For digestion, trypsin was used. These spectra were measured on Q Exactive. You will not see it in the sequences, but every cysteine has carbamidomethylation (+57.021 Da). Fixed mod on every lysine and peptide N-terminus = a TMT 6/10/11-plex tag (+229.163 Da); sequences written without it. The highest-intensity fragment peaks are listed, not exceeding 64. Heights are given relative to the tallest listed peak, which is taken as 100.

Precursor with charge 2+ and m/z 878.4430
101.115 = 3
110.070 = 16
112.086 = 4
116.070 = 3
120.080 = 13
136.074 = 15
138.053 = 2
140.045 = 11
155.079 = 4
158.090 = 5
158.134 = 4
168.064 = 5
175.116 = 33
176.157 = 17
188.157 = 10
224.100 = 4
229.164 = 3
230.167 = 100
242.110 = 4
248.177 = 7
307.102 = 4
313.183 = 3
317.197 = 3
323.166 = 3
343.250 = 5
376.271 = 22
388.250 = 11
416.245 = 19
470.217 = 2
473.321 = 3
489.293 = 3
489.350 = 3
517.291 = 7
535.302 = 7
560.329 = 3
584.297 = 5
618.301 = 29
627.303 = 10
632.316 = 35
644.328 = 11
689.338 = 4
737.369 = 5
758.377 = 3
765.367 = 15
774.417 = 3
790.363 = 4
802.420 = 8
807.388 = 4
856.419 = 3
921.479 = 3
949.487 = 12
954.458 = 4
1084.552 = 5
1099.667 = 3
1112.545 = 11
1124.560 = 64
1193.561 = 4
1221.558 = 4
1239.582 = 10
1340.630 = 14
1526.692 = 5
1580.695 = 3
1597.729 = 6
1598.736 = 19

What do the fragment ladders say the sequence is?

Precursor m/z 878.4430 at 2+ works out to 1754.871 Da neutral mass.

y ions in order from the C-terminus, measured from water plus a proton (19.018):
y1 175.116: +156.098 = R
y(n) 644.328: +469.212 = a gap, not read here
y(n) 807.388: +163.060 = Y
y(n) 954.458: +147.070 = F
y(n) 1124.560: +170.102 = maybe A + V, or G + L/I; order not shown
y(n) 1239.582: +115.022 = perhaps D
y(n) 1340.630: +101.048 = T
MH+ - last y ion: 415.25 = W with the terminal +229.16

b ladder as read from the N-terminus, with a proton (1.007) as the base:
b1 416.245: +415.238 = W with the terminal +229.16
b2 517.291: +101.046 = T
b3 632.316: +115.025 = perhaps D
b4 689.338: +57.022 = G
b5 802.420: +113.082 = L/I
b6 949.487: +147.067 = F
b7 1112.545: +163.058 = Y

What the steps support is WT{115.025}GLFY{469.212}R; they leave the rest open. Leu and Ile weigh the same, so both are written L.

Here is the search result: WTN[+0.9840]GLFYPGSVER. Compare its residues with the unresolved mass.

N[+0.9840] weighs 115.027, for the gap of 115.025.
PGSVE weighs 469.217, for the gap of 469.212.
The whole peptide comes to 1754.883 Da, against 1754.871 measured.

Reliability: confident
Fragment assignments:
175.116 y1 +R
644.328 y6
807.388 y7 +Y
954.458 y8 +F
1124.560 y10 +GL
1239.582 y11 +N[+0.9840]
1340.630 y12 +T
416.245 b1 +W
517.291 b2 +T
632.316 b3 +N[+0.9840]
689.338 b4 +G
802.420 b5 +L
949.487 b6 +F
1112.545 b7 +Y
158.090 y1-NH3
627.303 y6-NH3
790.363 y7-NH3
388.250 a1
489.293 a2
1084.552 a7
155.079 PG internal
224.100 PGS-H2O internal
242.110 PGS internal
470.217 PGSVE internal
112.086 immonium R-NH3
120.080 immonium F
136.074 immonium Y
230.167 intact tag